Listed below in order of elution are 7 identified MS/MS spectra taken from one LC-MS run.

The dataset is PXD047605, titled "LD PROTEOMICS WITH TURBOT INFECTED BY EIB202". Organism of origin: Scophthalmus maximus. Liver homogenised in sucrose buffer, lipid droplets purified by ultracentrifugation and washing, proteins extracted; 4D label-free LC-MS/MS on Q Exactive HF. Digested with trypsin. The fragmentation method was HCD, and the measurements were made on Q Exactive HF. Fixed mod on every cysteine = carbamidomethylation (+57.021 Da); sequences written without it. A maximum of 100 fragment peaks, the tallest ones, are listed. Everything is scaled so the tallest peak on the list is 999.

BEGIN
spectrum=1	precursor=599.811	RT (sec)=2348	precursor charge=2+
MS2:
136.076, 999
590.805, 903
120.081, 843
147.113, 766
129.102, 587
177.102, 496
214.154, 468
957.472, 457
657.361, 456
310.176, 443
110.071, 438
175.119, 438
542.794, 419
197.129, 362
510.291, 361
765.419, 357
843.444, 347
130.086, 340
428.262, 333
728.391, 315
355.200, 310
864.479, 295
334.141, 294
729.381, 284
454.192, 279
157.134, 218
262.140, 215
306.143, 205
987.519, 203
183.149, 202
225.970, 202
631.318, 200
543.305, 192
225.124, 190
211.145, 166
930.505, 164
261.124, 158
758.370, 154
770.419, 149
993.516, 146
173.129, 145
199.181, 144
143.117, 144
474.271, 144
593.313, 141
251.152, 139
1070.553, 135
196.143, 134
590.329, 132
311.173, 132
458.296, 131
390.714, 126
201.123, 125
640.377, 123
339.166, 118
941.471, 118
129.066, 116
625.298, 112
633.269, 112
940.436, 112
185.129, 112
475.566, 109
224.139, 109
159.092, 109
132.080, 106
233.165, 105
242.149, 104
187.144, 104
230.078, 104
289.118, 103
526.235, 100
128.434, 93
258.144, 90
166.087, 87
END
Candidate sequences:
1. QLNDAFSLYK [0.99]
Modifications: none
Order not fixed by the main ion series: N3-D4, S7-L8
Peak labels: 120.08 (imm. F), 129.10 (y1-H2O), 130.09 (y1-NH3), 136.08 (imm. Y), 147.11 (y1), 173.13 (internal-SL-CO), 201.12 (internal-SL), 214.15 (a2), 224.14 (b2-H2O), 225.12 (b2-NH3), 230.08 (internal-ND), 242.15 (b2), 306.14 (internal-AFS), 310.18 (y2), 334.14 (internal-DAF), 339.17 (b3-NH3), 454.19 (b4-NH3), 510.29 (y4), 590.81 (prec-H2O^2), 657.36 (y5), 728.39 (y6), 940.44 (y8-NH3), 957.47 (y8), 1070.55 (y9)

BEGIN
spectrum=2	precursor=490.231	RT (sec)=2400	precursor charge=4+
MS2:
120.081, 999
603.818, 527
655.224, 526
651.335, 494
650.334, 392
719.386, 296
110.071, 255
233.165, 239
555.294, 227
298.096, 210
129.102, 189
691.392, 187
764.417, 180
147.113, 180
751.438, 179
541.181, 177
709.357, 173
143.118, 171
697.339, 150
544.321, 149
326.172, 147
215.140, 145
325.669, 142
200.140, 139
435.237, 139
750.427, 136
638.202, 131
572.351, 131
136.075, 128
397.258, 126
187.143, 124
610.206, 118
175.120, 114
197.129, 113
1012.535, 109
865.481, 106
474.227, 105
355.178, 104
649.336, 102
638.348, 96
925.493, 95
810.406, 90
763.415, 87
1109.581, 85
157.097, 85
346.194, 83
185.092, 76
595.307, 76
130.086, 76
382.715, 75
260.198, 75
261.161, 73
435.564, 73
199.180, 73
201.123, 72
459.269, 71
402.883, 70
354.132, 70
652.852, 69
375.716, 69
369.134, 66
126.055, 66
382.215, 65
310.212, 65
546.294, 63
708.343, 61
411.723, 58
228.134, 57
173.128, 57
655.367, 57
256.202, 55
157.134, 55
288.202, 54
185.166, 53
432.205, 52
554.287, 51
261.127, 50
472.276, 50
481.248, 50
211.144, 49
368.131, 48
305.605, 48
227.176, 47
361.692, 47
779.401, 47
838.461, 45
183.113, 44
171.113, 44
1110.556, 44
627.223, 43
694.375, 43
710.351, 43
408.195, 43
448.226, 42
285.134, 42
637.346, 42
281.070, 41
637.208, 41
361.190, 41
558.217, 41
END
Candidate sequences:
1. CHADGNPPPSSFFFHIK [0.99]
Modifications: only the fixed ones
Order not fixed by the main ion series: C1-H2, D4-G5
Peak labels: 110.07 (imm. H), 120.08 (imm. F), 129.10 (y1-H2O), 130.09 (y1-NH3), 147.11 (y1), 157.10 (internal-PS-CO), 185.09 (internal-PS), 260.20 (y2), 285.13 (internal-FH), 298.10 (b2), 346.19 (y5^2), 368.13 (b7-NH3^2), 369.13 (b3), 397.26 (y3), 402.88 (y10^3), 432.21 (internal-FFH), 435.24 (y11^3), 541.18 (b5), 544.32 (y4), 546.29 (y9-H2O^2), 555.29 (y9^2), 595.31 (y10-NH3^2), 603.82 (y10^2), 637.21 (b6-H2O), 638.20 (b6-NH3), 655.22 (b6), 691.39 (y5), 709.36 (y12^2), 838.46 (y6), 925.49 (y7), 1012.54 (y8), 1109.58 (y9)
Another precursor seems to contribute: FIM[+15.9949]ILGNR, 2+, precursor 490.27. Ions: 175.12 (y1), 261.16 (b2), 408.20 (b3), 459.27 (y4), 572.35 (y5), 719.39 (y6)

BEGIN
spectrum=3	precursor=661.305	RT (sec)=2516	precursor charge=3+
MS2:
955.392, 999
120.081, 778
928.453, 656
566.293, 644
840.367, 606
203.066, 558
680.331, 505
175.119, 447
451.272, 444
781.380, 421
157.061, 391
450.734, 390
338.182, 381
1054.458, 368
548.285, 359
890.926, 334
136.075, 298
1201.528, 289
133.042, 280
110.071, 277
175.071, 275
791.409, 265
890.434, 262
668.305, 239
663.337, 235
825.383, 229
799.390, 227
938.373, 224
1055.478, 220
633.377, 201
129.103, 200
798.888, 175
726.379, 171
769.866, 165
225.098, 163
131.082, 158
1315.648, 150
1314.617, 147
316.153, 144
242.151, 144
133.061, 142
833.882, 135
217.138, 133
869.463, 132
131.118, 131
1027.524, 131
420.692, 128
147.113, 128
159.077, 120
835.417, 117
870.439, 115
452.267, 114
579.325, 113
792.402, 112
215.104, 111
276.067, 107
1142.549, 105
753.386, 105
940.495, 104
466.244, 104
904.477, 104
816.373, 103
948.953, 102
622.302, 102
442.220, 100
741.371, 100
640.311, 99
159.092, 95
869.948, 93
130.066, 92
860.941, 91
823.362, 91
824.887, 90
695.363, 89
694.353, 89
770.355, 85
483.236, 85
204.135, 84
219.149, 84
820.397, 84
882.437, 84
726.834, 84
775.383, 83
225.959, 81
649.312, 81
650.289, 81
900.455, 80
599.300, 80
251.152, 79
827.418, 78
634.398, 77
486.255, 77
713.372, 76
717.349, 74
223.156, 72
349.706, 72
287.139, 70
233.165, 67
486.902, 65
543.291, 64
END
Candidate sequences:
1. SDLQSHLFVDCNDIYR [0.99]
Modifications: only the fixed ones
Order not fixed by the main ion series: S1-D2, S5-H6
Peak labels: 110.07 (imm. H), 120.08 (imm. F), 133.04 (imm. C(cam)), 136.08 (imm. Y), 175.07 (a2), 175.12 (y1), 203.07 (b2), 215.10 (internal-VD), 223.16 (internal-HL-CO), 225.10 (internal-SH), 242.15 (internal-LQ), 251.15 (internal-HL), 276.07 (internal-DC), 316.15 (b3), 338.18 (y2), 420.69 (y6^2), 451.27 (y3), 466.24 (internal-LQSH), 548.29 (y4-H2O), 566.29 (y4), 650.29 (b6-H2O), 668.31 (b6), 680.33 (y5), 717.35 (y11-H2O^2), 753.39 (a7), 769.87 (y12^2), 781.38 (b7), 824.89 (y13-H2O^2), 825.38 (y13-NH3^2), 833.88 (y13^2), 840.37 (y6), 890.43 (y14^2), 900.46 (a8), 928.45 (b8), 938.37 (y7-NH3), 955.39 (y7), 1027.52 (b9), 1054.46 (y8), 1142.55 (b10), 1201.53 (y9), 1314.62 (y10)

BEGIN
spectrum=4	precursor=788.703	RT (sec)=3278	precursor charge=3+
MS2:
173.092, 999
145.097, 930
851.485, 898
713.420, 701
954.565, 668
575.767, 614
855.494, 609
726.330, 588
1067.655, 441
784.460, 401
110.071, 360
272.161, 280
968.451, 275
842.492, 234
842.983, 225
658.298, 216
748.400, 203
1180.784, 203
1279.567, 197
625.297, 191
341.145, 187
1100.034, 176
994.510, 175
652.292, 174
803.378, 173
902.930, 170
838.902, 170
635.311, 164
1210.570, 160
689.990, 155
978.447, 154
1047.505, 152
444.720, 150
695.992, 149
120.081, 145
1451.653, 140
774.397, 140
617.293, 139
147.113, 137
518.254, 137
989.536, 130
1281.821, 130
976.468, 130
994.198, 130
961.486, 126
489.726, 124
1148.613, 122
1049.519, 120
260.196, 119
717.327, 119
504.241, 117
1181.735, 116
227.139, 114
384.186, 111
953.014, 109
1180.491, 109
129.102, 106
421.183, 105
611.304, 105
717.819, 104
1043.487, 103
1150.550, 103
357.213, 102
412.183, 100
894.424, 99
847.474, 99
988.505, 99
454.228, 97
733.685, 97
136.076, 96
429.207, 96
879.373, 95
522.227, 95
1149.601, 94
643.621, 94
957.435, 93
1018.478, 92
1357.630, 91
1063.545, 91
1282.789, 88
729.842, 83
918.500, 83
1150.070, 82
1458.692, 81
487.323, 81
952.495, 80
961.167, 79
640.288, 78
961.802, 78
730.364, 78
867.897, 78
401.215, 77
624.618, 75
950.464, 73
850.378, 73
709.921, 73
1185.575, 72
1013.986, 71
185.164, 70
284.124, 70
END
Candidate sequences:
1. AGSNVMQAFTFYASDDKLENR [0.90]
Modifications: none
Order not fixed by the main ion series: A1-V5, S14-D15, D16-R21
Peak labels: 120.08 (imm. F), 136.08 (imm. Y), 401.22 (a5), 412.18 (b5-NH3), 429.21 (b5), 729.84 (y12^2), 774.40 (y6), 803.38 (y13^2), 838.90 (y14^2), 894.42 (y15-NH3^2), 902.93 (y15^2), 968.45 (y16^2), 976.47 (y8), 1047.51 (y9), 1210.57 (y10), 1357.63 (y11), 1458.69 (y12)
Another precursor seems to contribute: TAVIDHHNFDVSDPGEHTLIVAAPENLLK, 4+, precursor 788.91. Ions: 147.11 (y1), 173.09 (b2), 260.20 (y2), 272.16 (b3), 487.32 (y4), 713.42 (y6), 784.46 (y7), 855.49 (y8), 954.57 (y9), 1451.65 (b13)

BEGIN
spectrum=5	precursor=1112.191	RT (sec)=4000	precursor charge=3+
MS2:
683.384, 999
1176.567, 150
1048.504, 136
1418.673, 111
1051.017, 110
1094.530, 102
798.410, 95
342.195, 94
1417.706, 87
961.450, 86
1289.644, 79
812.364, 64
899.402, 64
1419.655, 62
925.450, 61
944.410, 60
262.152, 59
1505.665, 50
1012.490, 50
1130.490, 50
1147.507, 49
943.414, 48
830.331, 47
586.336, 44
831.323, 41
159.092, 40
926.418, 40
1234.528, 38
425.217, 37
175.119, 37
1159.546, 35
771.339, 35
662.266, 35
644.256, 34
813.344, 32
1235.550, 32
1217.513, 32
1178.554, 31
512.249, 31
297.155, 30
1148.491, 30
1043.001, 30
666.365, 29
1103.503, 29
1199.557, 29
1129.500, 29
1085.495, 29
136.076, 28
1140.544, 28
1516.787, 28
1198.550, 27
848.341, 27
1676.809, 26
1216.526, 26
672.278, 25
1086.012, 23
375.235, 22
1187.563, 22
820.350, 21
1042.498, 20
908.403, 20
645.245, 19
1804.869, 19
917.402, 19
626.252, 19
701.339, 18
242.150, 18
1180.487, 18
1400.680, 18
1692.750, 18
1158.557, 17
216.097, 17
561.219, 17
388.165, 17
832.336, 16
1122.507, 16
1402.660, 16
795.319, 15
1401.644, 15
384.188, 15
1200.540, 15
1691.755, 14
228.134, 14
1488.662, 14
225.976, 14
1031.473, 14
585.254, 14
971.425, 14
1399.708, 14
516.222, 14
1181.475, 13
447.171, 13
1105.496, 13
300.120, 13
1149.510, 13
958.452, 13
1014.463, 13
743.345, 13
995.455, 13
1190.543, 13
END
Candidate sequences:
1. STEENTWLWSPAQQCVQIQSYDPPNLSR [0.99]
Modifications: only the fixed ones
Order not fixed by the main ion series: S1-E4, P11-Q13, S20-Y21, P24-N25
Peak labels: 136.08 (imm. Y), 159.09 (imm. W), 175.12 (y1), 216.10 (internal-NT), 228.13 (internal-VQ), 242.15 (internal-QI), 262.15 (y2), 297.16 (internal-PAQ), 300.12 (b3-H2O), 342.20 (y6^2), 375.24 (y3), 384.19 (internal-SPAQ), 388.17 (internal-QCV), 425.22 (internal-PAQQ), 447.17 (b4), 516.22 (internal-QQCV), 561.22 (b5), 586.34 (y5), 644.26 (b6-H2O), 645.25 (b6-NH3), 662.27 (b6), 666.37 (y6-NH3), 683.38 (y6), 798.41 (y7), 820.35 (a7), 830.33 (b7-H2O), 831.32 (b7-NH3), 848.34 (b7), 943.41 (b8-H2O), 944.41 (b8-NH3), 958.45 (y16-NH3^2), 1031.47 (y9-NH3), 1042.50 (y18-NH3^2), 1043.00 (y18-NH3^2 iso1), 1048.50 (y9), 1051.02 (y18^2), 1086.01 (y19-NH3^2), 1094.53 (y19^2), 1129.50 (b9-H2O), 1130.49 (b9-NH3), 1147.51 (b9), 1158.56 (y10-H2O), 1159.55 (y10-NH3), 1176.57 (y10), 1178.55 (y20-H2O^2), 1187.56 (y20^2), 1216.53 (b10-H2O), 1217.51 (b10-NH3), 1234.53 (b10), 1289.64 (y11), 1399.71 (y12-H2O), 1400.68 (y12-NH3), 1417.71 (y12), 1516.79 (y13), 1676.81 (y14), 1804.87 (y15)

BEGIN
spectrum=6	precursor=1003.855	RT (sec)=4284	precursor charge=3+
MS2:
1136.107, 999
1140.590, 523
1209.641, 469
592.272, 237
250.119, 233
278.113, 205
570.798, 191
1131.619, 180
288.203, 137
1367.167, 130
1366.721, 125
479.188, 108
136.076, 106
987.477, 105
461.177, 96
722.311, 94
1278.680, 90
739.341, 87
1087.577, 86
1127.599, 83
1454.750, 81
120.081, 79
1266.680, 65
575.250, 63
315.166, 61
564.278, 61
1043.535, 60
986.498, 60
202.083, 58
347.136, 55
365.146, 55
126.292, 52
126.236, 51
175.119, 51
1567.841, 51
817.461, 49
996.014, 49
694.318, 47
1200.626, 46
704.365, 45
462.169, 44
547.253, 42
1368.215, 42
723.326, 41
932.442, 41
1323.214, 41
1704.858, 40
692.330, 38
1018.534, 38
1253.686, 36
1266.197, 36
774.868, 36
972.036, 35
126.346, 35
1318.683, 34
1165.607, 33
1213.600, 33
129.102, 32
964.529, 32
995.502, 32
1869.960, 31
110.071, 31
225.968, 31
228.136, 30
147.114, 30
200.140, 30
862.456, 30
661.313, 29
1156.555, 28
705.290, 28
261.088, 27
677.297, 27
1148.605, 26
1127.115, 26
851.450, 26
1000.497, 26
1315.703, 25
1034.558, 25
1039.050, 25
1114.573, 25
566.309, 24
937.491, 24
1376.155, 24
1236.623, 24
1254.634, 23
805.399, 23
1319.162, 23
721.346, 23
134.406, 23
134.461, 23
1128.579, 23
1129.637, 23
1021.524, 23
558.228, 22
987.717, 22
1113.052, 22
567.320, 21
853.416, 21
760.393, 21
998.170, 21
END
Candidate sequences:
1. NYSNIFPPSATLHLSNIPPSVVEEDLR [0.90]
Modifications: none
Order not fixed by the main ion series: N1-Y2, S9-H13, S15-N16, P19-V21, E23-D25
Peak labels: 110.07 (imm. H), 120.08 (imm. F), 136.08 (imm. Y), 175.12 (y1), 200.14 (internal-NI-CO), 202.08 (internal-SN), 228.14 (internal-NI), 250.12 (a2), 261.09 (b2-NH3), 278.11 (b2), 288.20 (y2), 315.17 (internal-SNI), 347.14 (b3-H2O), 365.15 (b3), 461.18 (b4-H2O), 462.17 (b4-NH3), 479.19 (b4), 564.28 (a5), 570.80 (y10^2), 575.25 (b5-NH3), 592.27 (b5), 661.31 (y5), 722.31 (b6-NH3), 739.34 (b6), 760.39 (y6), 998.17 (prec-NH3^3), 1039.05 (y19^2), 1043.54 (y9), 1087.58 (y20^2), 1127.12 (y21-H2O^2), 1127.60 (y21-NH3^2), 1136.11 (y21^2), 1140.59 (y10), 1200.63 (y22-H2O^2), 1209.64 (y22^2), 1253.69 (y11), 1266.20 (y23^2), 1323.21 (y24^2), 1366.72 (y25^2), 1454.75 (y13), 1567.84 (y14), 1869.96 (b17)

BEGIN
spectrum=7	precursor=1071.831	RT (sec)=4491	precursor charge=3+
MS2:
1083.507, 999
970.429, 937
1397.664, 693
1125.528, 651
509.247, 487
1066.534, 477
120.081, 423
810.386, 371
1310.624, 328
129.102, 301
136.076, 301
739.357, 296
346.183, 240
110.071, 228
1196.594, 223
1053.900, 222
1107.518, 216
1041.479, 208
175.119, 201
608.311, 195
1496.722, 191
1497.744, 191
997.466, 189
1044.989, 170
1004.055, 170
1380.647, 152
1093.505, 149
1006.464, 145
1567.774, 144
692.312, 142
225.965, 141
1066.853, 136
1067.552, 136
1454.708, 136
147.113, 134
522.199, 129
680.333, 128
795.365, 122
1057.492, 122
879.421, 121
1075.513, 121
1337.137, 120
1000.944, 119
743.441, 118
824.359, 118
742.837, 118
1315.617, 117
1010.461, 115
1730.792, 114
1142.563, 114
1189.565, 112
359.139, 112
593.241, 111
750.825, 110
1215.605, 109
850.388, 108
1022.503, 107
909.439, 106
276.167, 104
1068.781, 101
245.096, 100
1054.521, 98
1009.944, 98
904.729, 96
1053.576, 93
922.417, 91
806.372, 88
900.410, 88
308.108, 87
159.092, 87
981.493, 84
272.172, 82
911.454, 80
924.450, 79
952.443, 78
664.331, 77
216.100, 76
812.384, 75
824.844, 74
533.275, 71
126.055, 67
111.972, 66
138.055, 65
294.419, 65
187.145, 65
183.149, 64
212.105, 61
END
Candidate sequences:
1. FKGEAFDTTQPM[+15.9949]NYAVSNIICAMVYGNR [0.99]
Modifications: oxidation on M12
Order not fixed by the main ion series: F1-K2, G3-A5, P11-Y14, G26-N27
Peak labels: 120.08 (imm. F), 136.08 (imm. Y), 175.12 (y1), 245.10 (internal-PM[+15.9949]), 276.17 (b2), 346.18 (y3), 359.14 (internal-PM[+15.9949]N), 509.25 (y4), 522.20 (internal-PM[+15.9949]NY), 533.28 (b5), 593.24 (internal-PM[+15.9949]NYA), 608.31 (y5), 680.33 (b6), 692.31 (internal-PM[+15.9949]NYAV), 739.36 (y6), 795.37 (b7), 810.39 (y7), 850.39 (b15-H2O^2), 900.41 (b16-NH3^2), 952.44 (b17^2), 970.43 (y8), 997.47 (b9), 1000.94 (b18-NH3^2), 1044.99 (y18^2), 1057.49 (b19-NH3^2), 1083.51 (y9), 1107.52 (b10-H2O), 1125.53 (b10), 1196.59 (y10), 1310.62 (y11), 1380.65 (y12-NH3), 1397.66 (y12), 1496.72 (y13), 1567.77 (y14)